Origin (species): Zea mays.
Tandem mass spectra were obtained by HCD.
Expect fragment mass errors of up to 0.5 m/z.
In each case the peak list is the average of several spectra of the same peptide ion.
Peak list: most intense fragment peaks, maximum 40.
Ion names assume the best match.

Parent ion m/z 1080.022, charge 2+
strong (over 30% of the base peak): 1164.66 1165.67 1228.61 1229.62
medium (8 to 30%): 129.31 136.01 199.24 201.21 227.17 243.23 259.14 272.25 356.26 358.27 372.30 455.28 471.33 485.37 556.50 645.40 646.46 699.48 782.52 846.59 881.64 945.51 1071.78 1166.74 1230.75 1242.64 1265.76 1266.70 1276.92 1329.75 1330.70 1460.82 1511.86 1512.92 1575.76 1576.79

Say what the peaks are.
199.24 (a2), 227.17 (b2), 272.25 (y2), 356.26 (b3), 485.37 (b4), 556.50 (a5), 646.46 (y5), 699.48 (b6), 846.59 (y7), 945.51 (y8), 1228.61 (y11), 1229.62 (y11 M+1), 1329.75 (y12), 1330.70 (y12 M+1), 1460.82 (y13), 1575.76 (y14), 1576.79 (y14 M+1)

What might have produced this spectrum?
LLEEVDMTPADVAENLM[Oxidation]PR
Confidence in the match: firm
Lower-ranked matches: -

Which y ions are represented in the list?
y2, y5, y7, y8, y11, y12, y13 and y14.

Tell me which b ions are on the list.
b2, b3, b4 and b6.